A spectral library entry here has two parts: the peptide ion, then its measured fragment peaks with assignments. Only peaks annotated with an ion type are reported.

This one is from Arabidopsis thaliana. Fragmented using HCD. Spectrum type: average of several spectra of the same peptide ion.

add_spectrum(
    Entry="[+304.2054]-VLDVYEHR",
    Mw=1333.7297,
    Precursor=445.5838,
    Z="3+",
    ms2={
    110.071: (999, "H immonium"),
    136.076: (750, "Y immonium"),
    158.093: (151, "y1-NH3"),
    175.119: (676, "y1"),
    229.118: (66, "internal-LD"),
    249.098: (188, "internal-EH-H2O"),
    267.108: (104, "internal-EH"),
    294.167: (65, "y2-H2O"),
    295.151: (155, "y2-NH3"),
    305.211: (127, "intact tag"),
    312.178: (483, "y2"),
    376.283: (111, "a1"),
    404.279: (586, "b1"),
    430.178: (39, "internal-YEH"),
    441.221: (118, "y3"),
    517.363: (48, "b2"),
    604.282: (196, "y4"),
    632.389: (191, "b3")
}
)
ID confidence: very strong, 99%

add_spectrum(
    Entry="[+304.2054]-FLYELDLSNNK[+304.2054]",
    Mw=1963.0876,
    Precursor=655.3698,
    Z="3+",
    ms2={
    102.055: (149, "E immonium"),
    136.075: (694, "Y immonium"),
    201.123: (205, "internal-LS"),
    293.113: (131, "internal-YE"),
    305.210: (171, "intact tag"),
    424.283: (165, "a1"),
    451.314: (328, "y1"),
    452.278: (999, "b1"),
    537.369: (185, "a2"),
    565.362: (820, "b2"),
    700.429: (122, "a3"),
    728.425: (217, "b3"),
    857.466: (257, "b4")
}
)
ID confidence: very strong, 99%

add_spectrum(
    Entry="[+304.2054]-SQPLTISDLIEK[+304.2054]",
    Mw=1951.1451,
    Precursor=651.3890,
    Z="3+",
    ms2={
    294.181: (269, "internal-PLT-H2O"),
    312.191: (150, "internal-PLT"),
    316.151: (97, "internal-ISD"),
    392.242: (212, "b1"),
    451.312: (469, "y1"),
    492.304: (131, "a2"),
    502.290: (305, "b2-H2O"),
    520.300: (999, "b2"),
    580.359: (206, "y2"),
    693.436: (98, "y3"),
    730.437: (173, "b4"),
    813.474: (272, "b5-H2O"),
    831.486: (123, "b5"),
    1146.619: (107, "b8")
}
)
ID confidence: very strong, 99%